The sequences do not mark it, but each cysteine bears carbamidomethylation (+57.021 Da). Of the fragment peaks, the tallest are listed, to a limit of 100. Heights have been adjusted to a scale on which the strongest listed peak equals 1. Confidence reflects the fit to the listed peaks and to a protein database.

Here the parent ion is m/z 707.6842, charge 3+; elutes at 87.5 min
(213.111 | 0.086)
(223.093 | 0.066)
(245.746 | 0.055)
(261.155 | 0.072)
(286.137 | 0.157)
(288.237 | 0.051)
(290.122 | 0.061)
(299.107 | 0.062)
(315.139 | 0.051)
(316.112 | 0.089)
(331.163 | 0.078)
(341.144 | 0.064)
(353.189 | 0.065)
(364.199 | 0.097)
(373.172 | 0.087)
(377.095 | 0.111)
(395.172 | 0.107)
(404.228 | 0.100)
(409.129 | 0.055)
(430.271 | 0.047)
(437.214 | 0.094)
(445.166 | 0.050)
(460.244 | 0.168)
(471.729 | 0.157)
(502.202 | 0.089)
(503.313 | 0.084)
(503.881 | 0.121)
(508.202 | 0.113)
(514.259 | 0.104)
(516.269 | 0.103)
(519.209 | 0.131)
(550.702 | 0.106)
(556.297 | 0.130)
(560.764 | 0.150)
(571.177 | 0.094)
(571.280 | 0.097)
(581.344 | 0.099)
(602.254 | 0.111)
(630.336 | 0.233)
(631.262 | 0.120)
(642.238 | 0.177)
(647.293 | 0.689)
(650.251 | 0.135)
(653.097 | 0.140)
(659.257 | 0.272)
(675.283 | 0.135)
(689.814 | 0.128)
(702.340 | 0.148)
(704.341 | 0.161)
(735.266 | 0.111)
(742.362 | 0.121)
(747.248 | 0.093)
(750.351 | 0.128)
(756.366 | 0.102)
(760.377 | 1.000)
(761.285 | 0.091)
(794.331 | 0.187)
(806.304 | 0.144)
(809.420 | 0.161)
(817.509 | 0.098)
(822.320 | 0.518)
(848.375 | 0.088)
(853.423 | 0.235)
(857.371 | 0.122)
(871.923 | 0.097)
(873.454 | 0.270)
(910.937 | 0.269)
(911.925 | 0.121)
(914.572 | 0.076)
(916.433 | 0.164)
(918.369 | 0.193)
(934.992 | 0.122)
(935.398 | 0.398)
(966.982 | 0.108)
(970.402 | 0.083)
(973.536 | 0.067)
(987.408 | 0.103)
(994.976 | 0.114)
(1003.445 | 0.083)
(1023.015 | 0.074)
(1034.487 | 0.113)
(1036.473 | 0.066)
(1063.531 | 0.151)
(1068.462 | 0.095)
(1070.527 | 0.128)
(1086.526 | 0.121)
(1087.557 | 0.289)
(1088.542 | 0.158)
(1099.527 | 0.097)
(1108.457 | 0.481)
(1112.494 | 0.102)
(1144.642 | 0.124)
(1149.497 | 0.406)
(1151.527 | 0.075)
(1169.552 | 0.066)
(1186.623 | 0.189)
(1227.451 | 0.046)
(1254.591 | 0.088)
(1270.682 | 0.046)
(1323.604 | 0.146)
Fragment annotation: 261.16 y2, 647.29 y6, 760.38 y7, 873.45 y8, 1087.56 y10, 1186.62 y11, 373.17 b3, 659.26 b6, 822.32 b7, 935.40 b8, 1034.49 b9, 1149.50 b10, 514.26 y5-H2O, 742.36 y7-H2O, 1070.53 y10-NH3, 642.24 b6-NH3, 918.37 b8-NH3, 631.26 a6, 794.33 a7, 316.11 DEA internal
Proposed peptide: KDEDGNYLVDVILDEAANK
P(correct): 99%
Alternative assignments: none
Modified residues: none | Formula: C91H145N23O35 | Calculated monoisotopic mass: 2120.0273 Da | Explained intensity: 38% | Cleavages seen: 10 of 18 | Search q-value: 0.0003 | From protein: 6-phosphogluconate dehydrogenase, decarboxylating (gnd, P00350) | Location: 242-260 | Neutral mass: 2120.031 Da | Order not fixed by the main ion series: K1-E3, D4-N6, D14-A17, N18-K19

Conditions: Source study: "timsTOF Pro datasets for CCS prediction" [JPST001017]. The biological material was derived from Escherichia coli. Proteins were digested with trypsin. MS/MS acquired on timsTOF Pro.